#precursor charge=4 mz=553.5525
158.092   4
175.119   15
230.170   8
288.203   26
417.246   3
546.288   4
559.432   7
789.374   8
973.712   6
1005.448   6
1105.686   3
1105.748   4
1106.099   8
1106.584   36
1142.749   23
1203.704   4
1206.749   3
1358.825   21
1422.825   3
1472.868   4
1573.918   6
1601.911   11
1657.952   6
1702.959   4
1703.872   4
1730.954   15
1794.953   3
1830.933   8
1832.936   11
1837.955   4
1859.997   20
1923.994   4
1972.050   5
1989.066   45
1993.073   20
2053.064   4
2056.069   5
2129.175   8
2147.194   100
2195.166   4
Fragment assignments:
288.203,y2
1142.749,b4-64
1358.825,b6-64
1859.997,b10-64
175.119,y1
1730.954,b9-64
1601.911,b8-64
1106.099,p(2+)
230.170,whole tag
789.374,y6
559.432,a1
1005.448,y8
1472.868,b7-64
546.288,y4
1923.994,b10
158.092,y1-17
1206.749,b4
417.246,y3
1422.825,b6
1794.953,b9
Best candidate: [TMT6plex]-K[TMT6plex]M[Oxidation]K[TMT6plex]DTDNEEEIR
Conf.: firm
Chemical formula: C84[13C]12H162N21[15N]3O32S
Precursor error: -0.6 ppm
Share of listed intensity explained: 41%
Bonds covered: 6 of 11
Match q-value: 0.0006
Source protein: Calmodulin-like protein 3 (CALML3, P27482)
Residues: 76-87
Taxon: Homo sapiens
Observed mass: 2210.181 Da
Residues whose order the peaks leave open: K1-D4, T5-D6, N7-E8

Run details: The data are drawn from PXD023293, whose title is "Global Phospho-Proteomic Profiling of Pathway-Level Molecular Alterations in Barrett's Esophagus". The material is from Homo sapiens. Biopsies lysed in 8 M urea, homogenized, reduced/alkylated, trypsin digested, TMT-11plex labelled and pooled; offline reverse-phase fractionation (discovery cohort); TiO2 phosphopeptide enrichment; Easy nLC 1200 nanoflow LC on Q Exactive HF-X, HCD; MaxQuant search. The sample: material: esophageal biopsy; multiplexed: Barrett's esophagus, paired adjacent normal and non-Barrett's control biopsies. Digested with trypsin. Instrument | Q Exactive HF-X. Peaks come from MaxQuant's processed lists, in which most multiply charged fragments are given as 1+.